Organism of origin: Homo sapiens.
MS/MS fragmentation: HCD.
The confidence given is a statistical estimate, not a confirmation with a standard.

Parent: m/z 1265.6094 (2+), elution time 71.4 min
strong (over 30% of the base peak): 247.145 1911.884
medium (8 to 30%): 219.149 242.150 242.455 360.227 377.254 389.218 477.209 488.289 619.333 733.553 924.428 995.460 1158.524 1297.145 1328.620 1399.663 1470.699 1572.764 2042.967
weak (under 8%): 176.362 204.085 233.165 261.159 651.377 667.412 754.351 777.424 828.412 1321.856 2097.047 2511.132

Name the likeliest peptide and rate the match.
VFLQMPSEQAAGLYAGQYVHSSF
Confidence: very high

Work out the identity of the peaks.
ion	m/z
a2	219.149
FL-CO internal	233.165
LQ internal	242.150
b2	247.145
FL internal	261.159
b3	360.227
FLQ internal	389.218
y4	477.209
b4	488.289
b5	619.333
y8	924.428
y9	995.460
y10	1158.524
y12	1328.620
y13	1399.663
y14	1470.699
y18	1911.884
y19	2042.967